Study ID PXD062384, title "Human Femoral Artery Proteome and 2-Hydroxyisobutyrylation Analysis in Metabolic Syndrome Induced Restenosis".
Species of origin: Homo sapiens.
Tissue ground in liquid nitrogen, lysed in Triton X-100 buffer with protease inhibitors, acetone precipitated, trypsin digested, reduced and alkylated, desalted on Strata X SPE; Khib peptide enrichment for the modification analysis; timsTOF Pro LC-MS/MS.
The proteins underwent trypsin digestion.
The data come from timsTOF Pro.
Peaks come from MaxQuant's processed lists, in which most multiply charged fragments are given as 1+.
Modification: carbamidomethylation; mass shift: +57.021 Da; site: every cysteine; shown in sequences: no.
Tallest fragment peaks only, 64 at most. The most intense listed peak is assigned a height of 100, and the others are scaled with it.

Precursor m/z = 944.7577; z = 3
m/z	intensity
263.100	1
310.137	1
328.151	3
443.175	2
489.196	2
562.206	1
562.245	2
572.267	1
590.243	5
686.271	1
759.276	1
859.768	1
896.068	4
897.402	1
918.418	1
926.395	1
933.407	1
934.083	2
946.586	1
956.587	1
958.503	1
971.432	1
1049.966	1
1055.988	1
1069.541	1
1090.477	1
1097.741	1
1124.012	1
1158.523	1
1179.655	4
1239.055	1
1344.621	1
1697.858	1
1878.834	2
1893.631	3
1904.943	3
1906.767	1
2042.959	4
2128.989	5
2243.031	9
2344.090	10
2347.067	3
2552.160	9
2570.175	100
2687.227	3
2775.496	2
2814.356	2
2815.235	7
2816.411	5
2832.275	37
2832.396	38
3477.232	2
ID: FDPETNSDDACTYHPGVPVFHDALK - fairly confident
Modifications: only the fixed ones
Error: +0.6 ppm
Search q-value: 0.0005
Source protein: Cysteine and histidine-rich domain-containing protein 1 (CHORDC1, Q9UHD1)
Location: 14-38
Protein's organism: Homo sapiens
Labelled peaks:
b2	263.100
int(PET)	328.151
b4	489.196
b5	590.243
b6-H2O	686.271
y19-H2O^2	1055.988
y11	1179.655
b17	1906.767
y19	2128.989
y20	2243.031
y21	2344.090
y23-H2O	2552.160
y23	2570.175
parent	2832.275